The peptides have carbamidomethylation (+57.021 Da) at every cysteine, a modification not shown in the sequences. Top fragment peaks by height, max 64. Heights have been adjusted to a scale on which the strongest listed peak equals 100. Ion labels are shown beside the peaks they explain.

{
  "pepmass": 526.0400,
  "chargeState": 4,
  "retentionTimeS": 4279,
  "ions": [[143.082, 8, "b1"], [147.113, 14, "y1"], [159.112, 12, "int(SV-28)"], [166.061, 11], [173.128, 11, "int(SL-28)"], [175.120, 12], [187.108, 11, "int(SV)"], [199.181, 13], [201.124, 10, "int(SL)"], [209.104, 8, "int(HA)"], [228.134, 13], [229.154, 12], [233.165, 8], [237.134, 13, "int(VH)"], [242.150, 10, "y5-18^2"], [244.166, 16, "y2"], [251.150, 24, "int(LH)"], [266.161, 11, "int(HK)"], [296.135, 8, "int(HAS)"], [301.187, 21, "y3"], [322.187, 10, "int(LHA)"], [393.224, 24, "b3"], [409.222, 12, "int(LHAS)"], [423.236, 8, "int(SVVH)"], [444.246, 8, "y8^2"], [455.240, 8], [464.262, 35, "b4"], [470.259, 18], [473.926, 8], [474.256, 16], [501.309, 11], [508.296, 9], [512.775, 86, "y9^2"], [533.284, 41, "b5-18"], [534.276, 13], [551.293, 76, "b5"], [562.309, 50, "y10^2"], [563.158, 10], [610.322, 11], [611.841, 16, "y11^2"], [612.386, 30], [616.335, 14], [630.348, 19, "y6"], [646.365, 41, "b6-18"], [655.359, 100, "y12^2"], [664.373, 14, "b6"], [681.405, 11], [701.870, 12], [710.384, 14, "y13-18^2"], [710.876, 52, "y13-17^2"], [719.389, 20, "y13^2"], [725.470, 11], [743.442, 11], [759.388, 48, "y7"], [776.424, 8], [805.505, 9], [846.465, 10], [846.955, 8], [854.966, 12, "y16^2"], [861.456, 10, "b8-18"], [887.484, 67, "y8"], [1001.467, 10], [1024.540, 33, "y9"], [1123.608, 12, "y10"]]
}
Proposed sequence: [Carbamyl]-VLHASLQSVVHKEESLGPK [very high, 99%]
Mods: carbamylation on the N-terminus | Elemental formula: C92H153N27O29 | Calculated mass: 2100.1328 Da | Bond coverage: 15 of 18 | Species: Homo sapiens | Order not shown by the fragments: L2-H3, E14-L16

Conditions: Sample species: Homo sapiens. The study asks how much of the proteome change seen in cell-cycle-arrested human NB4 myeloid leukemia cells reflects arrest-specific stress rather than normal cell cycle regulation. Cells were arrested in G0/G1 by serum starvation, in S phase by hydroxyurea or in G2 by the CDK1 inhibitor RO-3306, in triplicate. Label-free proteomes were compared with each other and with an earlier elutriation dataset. Recorded for this sample: strain: NB4; material: cells; medium: RPMI-1640; method: label-free nanoLC-MS/MS, Q Exactive, Top10 HCD. Protein digestion was performed with trypsin. Fragmentation | HCD.